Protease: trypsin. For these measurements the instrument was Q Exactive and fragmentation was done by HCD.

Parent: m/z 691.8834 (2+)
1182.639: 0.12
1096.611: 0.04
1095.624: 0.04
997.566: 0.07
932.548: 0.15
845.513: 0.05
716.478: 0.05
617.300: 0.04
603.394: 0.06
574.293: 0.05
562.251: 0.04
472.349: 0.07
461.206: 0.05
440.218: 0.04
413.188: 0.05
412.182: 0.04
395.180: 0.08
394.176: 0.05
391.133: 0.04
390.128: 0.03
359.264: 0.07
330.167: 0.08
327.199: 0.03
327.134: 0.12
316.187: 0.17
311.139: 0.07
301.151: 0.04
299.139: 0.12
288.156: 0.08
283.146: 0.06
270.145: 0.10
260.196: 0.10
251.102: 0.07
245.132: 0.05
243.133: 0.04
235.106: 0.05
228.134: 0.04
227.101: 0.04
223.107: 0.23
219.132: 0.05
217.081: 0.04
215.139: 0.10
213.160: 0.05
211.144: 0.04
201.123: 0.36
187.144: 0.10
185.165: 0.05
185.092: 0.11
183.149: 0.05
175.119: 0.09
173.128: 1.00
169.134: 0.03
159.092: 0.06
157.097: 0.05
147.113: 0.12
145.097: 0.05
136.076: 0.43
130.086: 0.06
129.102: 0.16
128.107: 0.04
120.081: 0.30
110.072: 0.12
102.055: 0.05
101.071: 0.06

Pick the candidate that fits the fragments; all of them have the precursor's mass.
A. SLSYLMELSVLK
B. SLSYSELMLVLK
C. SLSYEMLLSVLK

B - SLSYSELMLVLK. Matched b and y ions by option: 8 for A, 12 for B and 8 for C.

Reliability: near certain, 99%
Assigned peaks: 147.11: y1, 260.20: y2, 359.26: y3, 472.35: y4, 603.39: y5, 716.48: y6, 845.51: y7, 932.55: y8, 1095.62: y9, 1182.64: y10, 201.12: b2, 288.16: b3, 129.10: y1-H2O, 130.09: y1-NH3, 270.15: b3-H2O, 173.13: a2, 185.17: int(LV-CO), 213.16: int(LV), 215.14: int(EL-CO), 217.08: int(SE), 223.11: int(SY-CO), 243.13: int(EL), 245.13: int(LM), 251.10: int(SY), 330.17: int(SEL), 461.21: int(SELM), 102.06: imm. E, 136.08: imm. Y